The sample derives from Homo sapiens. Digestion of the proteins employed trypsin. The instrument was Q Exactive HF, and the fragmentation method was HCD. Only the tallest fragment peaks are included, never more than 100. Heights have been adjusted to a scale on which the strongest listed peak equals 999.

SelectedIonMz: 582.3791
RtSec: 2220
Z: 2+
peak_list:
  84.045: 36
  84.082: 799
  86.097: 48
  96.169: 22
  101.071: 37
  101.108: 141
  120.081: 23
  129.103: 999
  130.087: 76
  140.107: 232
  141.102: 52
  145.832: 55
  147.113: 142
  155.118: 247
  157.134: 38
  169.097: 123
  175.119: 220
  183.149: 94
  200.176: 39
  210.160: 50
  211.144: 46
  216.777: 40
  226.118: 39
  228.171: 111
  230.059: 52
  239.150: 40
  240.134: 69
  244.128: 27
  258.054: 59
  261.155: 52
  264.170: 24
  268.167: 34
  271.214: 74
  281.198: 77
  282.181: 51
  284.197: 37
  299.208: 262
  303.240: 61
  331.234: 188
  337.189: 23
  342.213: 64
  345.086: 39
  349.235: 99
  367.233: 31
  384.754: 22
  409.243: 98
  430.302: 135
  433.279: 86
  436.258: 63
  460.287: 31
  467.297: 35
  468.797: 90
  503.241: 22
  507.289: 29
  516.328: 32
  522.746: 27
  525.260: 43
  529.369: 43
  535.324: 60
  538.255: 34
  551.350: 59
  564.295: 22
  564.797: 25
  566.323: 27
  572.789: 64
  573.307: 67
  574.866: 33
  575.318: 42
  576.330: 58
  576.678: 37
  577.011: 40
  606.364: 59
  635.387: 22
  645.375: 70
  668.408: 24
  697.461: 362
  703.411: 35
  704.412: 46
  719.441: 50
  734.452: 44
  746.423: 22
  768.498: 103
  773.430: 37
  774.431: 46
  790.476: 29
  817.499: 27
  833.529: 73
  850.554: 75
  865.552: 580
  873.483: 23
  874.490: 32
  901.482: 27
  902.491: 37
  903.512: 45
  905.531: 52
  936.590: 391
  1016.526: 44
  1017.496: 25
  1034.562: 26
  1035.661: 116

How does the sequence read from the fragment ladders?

Precursor (2+) at m/z 582.3791: neutral mass 1162.744 Da.

y series | from C-terminus | start H2O + H+ (19.018):
y1 147.113: +128.095 = K
y(n) 331.234: +184.121 = perhaps A + L/I (order unknown)
y(n) 430.302: +99.068 = V
y(n) 529.369: +99.067 = V
y(n) 697.461: +168.092 = perhaps A + P (order unknown)
y(n) 768.498: +71.037 = A
y(n) 865.552: +97.054 = P
y(n) 936.590: +71.038 = A
y(n) 1035.661: +99.071 = V
Gap from the last y ion to MH+: 128.09 = K

For the b series, read from the N-terminus and start from a proton (1.007):
b2 228.171: +227.164 = perhaps K + V (order unknown)
b3 299.208: +71.037 = A
b5 467.297: +168.089 = perhaps A + P (order unknown)
b7 635.387: +168.090 = perhaps A + P (order unknown)
b8 734.452: +99.065 = V
b9 833.529: +99.077 = V
(MH+ - H2O) less the final b ion: 312.21 = tentatively R + R

Sequence with mass gaps: KVAPA[gap 168.090]VV[gap 184.121]K.

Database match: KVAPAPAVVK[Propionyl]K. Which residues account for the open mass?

The gap of 168.090 is PA, calculated 168.090.
The gap of 184.121 is K[Propionyl], calculated 184.121.
The whole peptide comes to 1162.744 Da, against 1162.744 measured.

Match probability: 0.90
Peak assignments: 84.082: imm K-NH3, 101.108: a1+, 129.103: y1-H2O+, 130.087: y1-NH3+, 147.113: y1+, 200.176: a2+, 210.160: b2-H2O+, 211.144: b2-NH3+, 228.171: b2+, 240.134: internal-APA, 268.167: internal-VAP, 271.214: a3+, 281.198: b3-H2O+, 282.181: b3-NH3+, 299.208: b3+, 331.234: y2+, 337.189: internal-APAP, 349.235: y6++, 367.233: internal-PAVV, 384.754: y7++, 430.302: y3+, 433.279: y8++, 436.258: internal-PAPAV, 460.287: y9-NH3++, 467.297: b5+, 468.797: y9++, 529.369: y4+, 535.324: internal-PAPAVV, 635.387: b7+, 697.461: y6+, 734.452: b8+, 768.498: y7+, 833.529: b9+, 865.552: y8+, 936.590: y9+, 1035.661: y10+